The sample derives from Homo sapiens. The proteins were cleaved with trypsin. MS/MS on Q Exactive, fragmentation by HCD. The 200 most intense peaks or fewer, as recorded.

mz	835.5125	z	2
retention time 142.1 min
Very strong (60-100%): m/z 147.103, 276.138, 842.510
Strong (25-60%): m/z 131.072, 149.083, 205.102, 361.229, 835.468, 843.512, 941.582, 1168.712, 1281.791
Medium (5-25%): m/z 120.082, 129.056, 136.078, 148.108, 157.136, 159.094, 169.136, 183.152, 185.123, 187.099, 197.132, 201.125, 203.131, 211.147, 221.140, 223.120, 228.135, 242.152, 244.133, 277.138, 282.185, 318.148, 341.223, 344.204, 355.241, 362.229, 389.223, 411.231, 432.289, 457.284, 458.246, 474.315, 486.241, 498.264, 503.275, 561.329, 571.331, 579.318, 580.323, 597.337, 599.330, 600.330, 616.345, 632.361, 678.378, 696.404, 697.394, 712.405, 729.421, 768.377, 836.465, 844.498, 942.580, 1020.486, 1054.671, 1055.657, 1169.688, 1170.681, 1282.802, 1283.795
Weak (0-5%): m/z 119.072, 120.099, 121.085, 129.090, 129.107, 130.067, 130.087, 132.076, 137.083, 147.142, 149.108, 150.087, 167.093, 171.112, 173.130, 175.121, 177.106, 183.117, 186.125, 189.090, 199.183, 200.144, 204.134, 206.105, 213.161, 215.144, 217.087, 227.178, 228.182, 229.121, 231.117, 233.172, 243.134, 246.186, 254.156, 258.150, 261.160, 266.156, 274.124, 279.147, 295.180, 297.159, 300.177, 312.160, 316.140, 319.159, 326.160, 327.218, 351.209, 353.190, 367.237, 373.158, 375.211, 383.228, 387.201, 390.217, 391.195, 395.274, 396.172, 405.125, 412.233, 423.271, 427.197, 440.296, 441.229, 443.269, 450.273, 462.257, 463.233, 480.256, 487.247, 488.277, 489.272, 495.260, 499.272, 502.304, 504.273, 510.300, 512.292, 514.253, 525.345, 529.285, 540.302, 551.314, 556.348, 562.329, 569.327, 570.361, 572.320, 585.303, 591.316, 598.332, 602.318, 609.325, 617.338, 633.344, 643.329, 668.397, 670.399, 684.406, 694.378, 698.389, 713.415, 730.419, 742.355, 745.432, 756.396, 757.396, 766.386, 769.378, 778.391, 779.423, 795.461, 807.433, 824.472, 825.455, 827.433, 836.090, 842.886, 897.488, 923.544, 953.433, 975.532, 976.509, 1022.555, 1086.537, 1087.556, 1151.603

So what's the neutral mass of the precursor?
Evaluating 2 × (m/z − 1.00728) gives 1669.010 Da.

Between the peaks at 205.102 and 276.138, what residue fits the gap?
A residue mass of 71.037, that of alanine (A), matches the observed gap of 71.036.

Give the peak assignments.
120.08 immonium F, 121.09 immonium F isotope, 130.09 y1-NH3+, 177.11 a2+, 205.10 b2+, 206.11 b2+ isotope, 242.15 internal GAI, 246.19 y2+, 276.14 b3+, 282.19 internal PLA, 341.22 internal ILN, 355.24 internal GAIL, 361.23 a4+, 362.23 a4+ isotope, 389.22 b4+, 411.23 internal PLAE, 412.23 internal PLAE isotope, 432.29 y4+, 474.32 a5+, 498.26 internal PLAES, 499.27 internal PLAES isotope, 502.30 b5+, 561.33 y5+, 562.33 y5+ isotope, 598.33 b6-H2O+, 599.33 b6-NH3+, 600.33 b6-NH3+ isotope, 616.35 b6+, 632.36 y6+, 712.41 b7-NH3+, 713.42 b7-NH3+ isotope, 729.42 b7+, 730.42 b7+ isotope, 842.51 y8+, 843.51 y8+ isotope, 923.54 y9-H2O+, 941.58 y9+, 942.58 y9+ isotope, 1054.67 y10+, 1168.71 y11+, 1281.79 y12+, 1282.80 y12+ isotope, 1283.80 y12+ 2nd isotope

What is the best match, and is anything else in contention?
FGAILNLVPLAESVVK
Reliability: confident
Could also be: none close

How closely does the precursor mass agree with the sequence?
Calc. m/z 835.4980, error +17.4 ppm.

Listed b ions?
b2, b3, b4, b5, b6 and b7.

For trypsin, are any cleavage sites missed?
Missed cleavages: none.